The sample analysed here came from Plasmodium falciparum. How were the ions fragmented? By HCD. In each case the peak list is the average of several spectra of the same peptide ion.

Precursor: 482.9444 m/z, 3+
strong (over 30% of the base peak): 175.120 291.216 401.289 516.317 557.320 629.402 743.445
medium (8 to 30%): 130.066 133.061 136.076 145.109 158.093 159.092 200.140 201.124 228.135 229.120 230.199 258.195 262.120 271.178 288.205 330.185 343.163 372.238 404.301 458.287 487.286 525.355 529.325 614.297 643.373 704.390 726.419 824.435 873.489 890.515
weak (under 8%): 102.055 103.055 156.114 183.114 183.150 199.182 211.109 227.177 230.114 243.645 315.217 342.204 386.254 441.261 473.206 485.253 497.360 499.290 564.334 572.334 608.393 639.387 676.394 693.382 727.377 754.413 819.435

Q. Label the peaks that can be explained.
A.
m/z 175.120: y1
m/z 288.205: y2
m/z 401.289: y3
m/z 516.317: y4
m/z 629.402: y5
m/z 743.445: y6
m/z 890.515: y7
m/z 258.195: b1
m/z 372.238: b2
m/z 557.320: b4
m/z 704.390: b5
m/z 158.093: y1-NH3
m/z 271.178: y2-NH3
m/z 499.290: y4-NH3
m/z 726.419: y6-NH3
m/z 873.489: y7-NH3
m/z 230.199: a1
m/z 458.287: a3
m/z 529.325: a4
m/z 676.394: a5
m/z 199.182: IL-CO internal
m/z 200.140: NL-CO internal
m/z 201.124: LD-CO internal
m/z 227.177: IL internal
m/z 228.135: NL internal
m/z 229.120: LD internal
m/z 262.120: FN internal
m/z 342.204: LDI internal
m/z 343.163: NLD internal
m/z 145.109: intact tag

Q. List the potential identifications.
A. [iTRAQ4plex]-INNAFNLDILR
Assignment confidence: 0.99